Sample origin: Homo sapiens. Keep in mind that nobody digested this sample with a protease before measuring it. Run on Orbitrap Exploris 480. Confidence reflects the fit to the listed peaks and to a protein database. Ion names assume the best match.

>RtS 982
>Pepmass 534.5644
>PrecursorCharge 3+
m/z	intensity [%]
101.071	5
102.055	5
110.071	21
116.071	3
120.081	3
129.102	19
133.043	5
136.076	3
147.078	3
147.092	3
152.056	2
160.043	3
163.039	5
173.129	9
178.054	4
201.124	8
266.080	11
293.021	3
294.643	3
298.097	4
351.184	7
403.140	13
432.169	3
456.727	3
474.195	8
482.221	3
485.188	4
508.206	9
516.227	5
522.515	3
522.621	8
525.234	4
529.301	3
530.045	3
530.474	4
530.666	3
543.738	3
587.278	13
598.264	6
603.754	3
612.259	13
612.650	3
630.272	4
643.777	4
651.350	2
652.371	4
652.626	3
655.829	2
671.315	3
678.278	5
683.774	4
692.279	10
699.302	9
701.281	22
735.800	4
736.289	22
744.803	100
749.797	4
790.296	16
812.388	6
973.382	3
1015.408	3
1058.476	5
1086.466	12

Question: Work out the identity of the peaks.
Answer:
y2 +C[Carbamidomethyl]S: 266.080
y3 +H: 403.140
y4 +L: 516.227
y5 +N: 630.272
y6 +C[Carbamidomethyl]: 790.296
y8 +PQ: 1015.408
y8^2+: 508.206
y10^2+ +RD: 643.777
y11^2+ +D: 701.281
y12^2+ +S: 744.803
b2 +IS: 201.124
b5 +DRD: 587.278
b7 +PQ: 812.388
b9 +C[Carbamidomethyl]N: 1086.466
b9^2+: 543.738
y5-18: 612.259
y11-18^2+: 692.279
y12-18^2+: 735.800
y12-17^2+: 736.289
a2: 173.129
a9: 1058.476
int HC[Carbamidomethyl]: 298.097
int SDRD: 474.195
Imm-Q: 101.071
Imm-H: 110.071
Imm-C(cam): 133.043

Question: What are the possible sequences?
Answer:
1) ISDRDPQC[Carbamidomethyl]NLHC[Carbamidomethyl]S (99%)

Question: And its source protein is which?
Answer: SPARC-related modular calcium-binding protein 1 (SMOC1, Q9H4F8), residues 36 to 48.

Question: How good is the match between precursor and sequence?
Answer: By calculation the m/z is 534.5647, which means an error of -0.5 ppm.

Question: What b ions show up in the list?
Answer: b2, b5, b7 and b9.